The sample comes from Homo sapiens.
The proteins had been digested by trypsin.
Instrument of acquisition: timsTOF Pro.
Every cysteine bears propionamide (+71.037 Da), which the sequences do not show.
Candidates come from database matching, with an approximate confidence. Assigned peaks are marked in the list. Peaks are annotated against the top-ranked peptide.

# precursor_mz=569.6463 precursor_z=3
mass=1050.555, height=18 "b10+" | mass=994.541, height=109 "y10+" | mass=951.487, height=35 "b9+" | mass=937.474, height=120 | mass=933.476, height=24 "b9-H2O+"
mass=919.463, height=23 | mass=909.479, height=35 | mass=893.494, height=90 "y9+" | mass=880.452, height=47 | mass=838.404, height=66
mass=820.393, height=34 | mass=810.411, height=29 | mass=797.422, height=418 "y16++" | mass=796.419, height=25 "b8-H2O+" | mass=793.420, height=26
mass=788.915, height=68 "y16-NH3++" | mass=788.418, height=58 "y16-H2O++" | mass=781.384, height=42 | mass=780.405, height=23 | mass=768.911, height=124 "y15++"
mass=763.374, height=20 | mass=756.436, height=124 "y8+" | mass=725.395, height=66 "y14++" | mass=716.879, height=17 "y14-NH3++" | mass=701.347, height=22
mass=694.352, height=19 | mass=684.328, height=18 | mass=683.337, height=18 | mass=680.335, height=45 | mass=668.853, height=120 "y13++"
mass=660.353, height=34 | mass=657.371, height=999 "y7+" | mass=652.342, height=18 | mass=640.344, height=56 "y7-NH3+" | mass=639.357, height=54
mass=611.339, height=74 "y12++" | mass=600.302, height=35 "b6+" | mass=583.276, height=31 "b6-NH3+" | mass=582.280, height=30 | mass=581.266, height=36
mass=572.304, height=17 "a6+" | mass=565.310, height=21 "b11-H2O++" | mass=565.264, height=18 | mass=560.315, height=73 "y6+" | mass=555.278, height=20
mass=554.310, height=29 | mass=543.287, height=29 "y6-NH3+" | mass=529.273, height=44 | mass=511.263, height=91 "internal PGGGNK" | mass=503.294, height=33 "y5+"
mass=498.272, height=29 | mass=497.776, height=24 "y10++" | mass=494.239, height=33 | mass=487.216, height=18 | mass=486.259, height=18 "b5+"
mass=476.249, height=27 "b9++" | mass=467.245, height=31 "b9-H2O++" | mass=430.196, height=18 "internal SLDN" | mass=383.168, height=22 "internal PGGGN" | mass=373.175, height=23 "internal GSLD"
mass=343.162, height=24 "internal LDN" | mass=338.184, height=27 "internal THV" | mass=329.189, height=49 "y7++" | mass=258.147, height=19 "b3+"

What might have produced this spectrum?
IGSLDNITHVPGGGNKK
P(correct): 0.99

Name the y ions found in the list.
y5, y6, y7, y8, y9, y10, y12, y13, y14, y15 and y16.

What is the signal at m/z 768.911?
m/z 768.911, ion y15++, the last 15 residues (SLDNITHVPGGGNKK), charge 2+.

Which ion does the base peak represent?
The signal at m/z 657.371 corresponds to y7+, namely the last 7 residues (PGGGNKK), charge 1+.